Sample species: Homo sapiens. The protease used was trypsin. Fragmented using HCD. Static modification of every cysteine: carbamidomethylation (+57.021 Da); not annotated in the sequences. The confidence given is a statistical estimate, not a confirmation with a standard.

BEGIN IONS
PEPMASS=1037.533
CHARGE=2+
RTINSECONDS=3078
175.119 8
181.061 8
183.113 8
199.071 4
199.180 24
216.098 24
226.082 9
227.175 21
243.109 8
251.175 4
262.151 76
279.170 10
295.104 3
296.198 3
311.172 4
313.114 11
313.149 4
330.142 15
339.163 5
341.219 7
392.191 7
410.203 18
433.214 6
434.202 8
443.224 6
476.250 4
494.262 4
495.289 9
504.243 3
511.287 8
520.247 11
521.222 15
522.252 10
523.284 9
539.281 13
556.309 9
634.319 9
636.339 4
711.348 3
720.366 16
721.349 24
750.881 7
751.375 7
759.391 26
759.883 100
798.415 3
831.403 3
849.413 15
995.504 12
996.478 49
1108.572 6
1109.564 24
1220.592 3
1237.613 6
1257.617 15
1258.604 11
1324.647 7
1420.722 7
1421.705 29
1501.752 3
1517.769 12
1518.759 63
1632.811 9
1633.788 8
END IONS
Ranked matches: {"LLSQNPPSQIFQSLSGN[Deamidated]SR": "very likely", "LLSQNPPSQIFQ[Deamidated]SLSGNSR": "long shot"}
Positional isomers that this scan does not fully resolve.
Modifications: deamidation on N17
Elemental formula: C89H144N26O31
Calculated monoisotopic mass: 2073.0491 Da
Bonds covered: 14 of 18
Neutral mass: 2073.051 Da
Order not fixed by the main ion series: S3-Q4, L14-S15, G16-N17
Peak identities (best match):
m/z 175.119: y1+
m/z 199.180: a2+
m/z 216.098: internal SQ
m/z 227.175: b2+
m/z 243.109: internal QN
m/z 262.151: y2+
m/z 296.198: b3-H2O+
m/z 313.149: internal PSQ
m/z 330.142: internal SQN
m/z 410.203: internal PPSQ
m/z 434.202: y4+
m/z 443.224: internal LSQN
m/z 476.250: internal SQIF
m/z 539.281: b5-NH3+
m/z 556.309: b5+
m/z 634.319: y6+
m/z 636.339: b6-NH3+
m/z 711.348: y13++
m/z 721.349: y7+
m/z 750.881: y14-H2O++
m/z 751.375: y14-NH3++
m/z 759.883: y14++
m/z 831.403: y8-H2O+
m/z 849.413: y8+
m/z 996.478: y9+
m/z 1109.564: y10+
m/z 1220.592: y11-NH3+
m/z 1237.613: y11+
m/z 1324.647: y12+
m/z 1421.705: y13+
m/z 1501.752: y14-NH3+
m/z 1518.759: y14+
m/z 1632.811: y15+